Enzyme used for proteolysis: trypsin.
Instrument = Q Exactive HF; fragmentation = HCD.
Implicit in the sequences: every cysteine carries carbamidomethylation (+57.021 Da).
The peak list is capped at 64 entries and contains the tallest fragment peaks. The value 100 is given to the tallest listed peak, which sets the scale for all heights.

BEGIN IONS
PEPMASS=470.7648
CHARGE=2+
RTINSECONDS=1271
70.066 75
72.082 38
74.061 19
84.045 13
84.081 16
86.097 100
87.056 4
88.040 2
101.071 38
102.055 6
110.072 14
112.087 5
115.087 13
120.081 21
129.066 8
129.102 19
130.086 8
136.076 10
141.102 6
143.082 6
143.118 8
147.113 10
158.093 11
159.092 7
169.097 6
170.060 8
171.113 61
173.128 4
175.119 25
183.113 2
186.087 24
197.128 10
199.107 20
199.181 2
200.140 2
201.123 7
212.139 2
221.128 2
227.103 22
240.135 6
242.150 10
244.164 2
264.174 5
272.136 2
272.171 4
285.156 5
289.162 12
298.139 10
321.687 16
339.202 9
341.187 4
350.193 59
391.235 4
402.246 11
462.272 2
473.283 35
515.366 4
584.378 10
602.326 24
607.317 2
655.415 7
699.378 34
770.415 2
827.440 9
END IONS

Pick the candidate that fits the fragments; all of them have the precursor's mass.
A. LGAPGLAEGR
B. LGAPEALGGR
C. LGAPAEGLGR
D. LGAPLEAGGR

LGAPEALGGR, labeled B. Counting the matched b and y ions gives 9 for A, 12 for B, 10 for C and 10 for D.

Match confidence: confident, 99%
Peak identities:
70.066: imm(P)
84.045: imm(E-H2O)
86.097: imm(L/I)
101.071: internal GA-CO
102.055: imm(E)
112.087: imm(R-NH3)
129.066: internal GA
141.102: internal AP-CO
143.118: a2
158.093: y1-NH3
169.097: internal AP
171.113: b2
175.119: y1
199.107: internal PE-CO
227.103: internal PE
242.150: b3
272.136: y3-NH3
289.162: y3
298.139: internal APE
339.202: b4
341.187: y7-H2O(2+)
350.193: y7(2+)
402.246: y4
473.283: y5
602.326: y6
699.378: y7
770.415: y8
827.440: y9